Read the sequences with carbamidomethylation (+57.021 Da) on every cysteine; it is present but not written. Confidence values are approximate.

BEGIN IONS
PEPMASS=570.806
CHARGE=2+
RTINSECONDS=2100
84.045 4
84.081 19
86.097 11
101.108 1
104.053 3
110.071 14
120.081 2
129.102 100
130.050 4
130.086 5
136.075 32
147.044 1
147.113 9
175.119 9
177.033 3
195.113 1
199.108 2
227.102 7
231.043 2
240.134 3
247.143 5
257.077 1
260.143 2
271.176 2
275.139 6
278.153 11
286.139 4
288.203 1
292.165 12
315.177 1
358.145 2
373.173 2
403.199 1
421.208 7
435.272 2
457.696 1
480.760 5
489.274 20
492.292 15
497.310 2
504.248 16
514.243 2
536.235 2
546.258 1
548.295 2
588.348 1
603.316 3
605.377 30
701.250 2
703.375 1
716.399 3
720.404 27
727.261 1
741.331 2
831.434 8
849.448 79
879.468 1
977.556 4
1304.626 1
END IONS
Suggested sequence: YKEDLGFIR [99%]
Molecular formula: C53H81N13O15; Calculated monoisotopic mass: 1139.5975 Da; Source protein: Uncharacterized protein (SMACR_06414, A0A8S8ZIA6); Protein positions: 146-154; Order not shown by the fragments: none
Annotation:
m/z 849.448: y7
m/z 136.075: Imm-Y
m/z 605.377: y5
m/z 720.404: y6
m/z 489.274: y8²⁺
m/z 84.081: Imm-K-NH3
m/z 492.292: y4
m/z 292.165: b2
m/z 86.097: Imm-L/I
m/z 175.119: y1
m/z 831.434: y7-H2O
m/z 421.208: b3
m/z 275.139: b2-NH3
m/z 480.760: y8-NH3²⁺
m/z 286.139: int(DLG)
m/z 84.045: Imm-E-H2O
m/z 120.081: Imm-F
m/z 271.176: y2-NH3
m/z 536.235: b4
m/z 373.173: int(KED)
m/z 435.272: y3
m/z 403.199: b3-H2O
m/z 288.203: y2
m/z 101.108: Imm-K
m/z 588.348: y5-NH3
m/z 703.375: y6-NH3

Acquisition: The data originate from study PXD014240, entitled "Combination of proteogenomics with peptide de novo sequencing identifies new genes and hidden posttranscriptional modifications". In terms of species, the sample is from Sordaria macrospora. Recorded for this sample: strain: R19027 (wild type); genotype: wild type; genome: PRJNA391581; material: mycelium; time: 7 days; medium: BMM liquid medium; method: trypsin digestion, pH 8. Proteolytic enzyme: trypsin.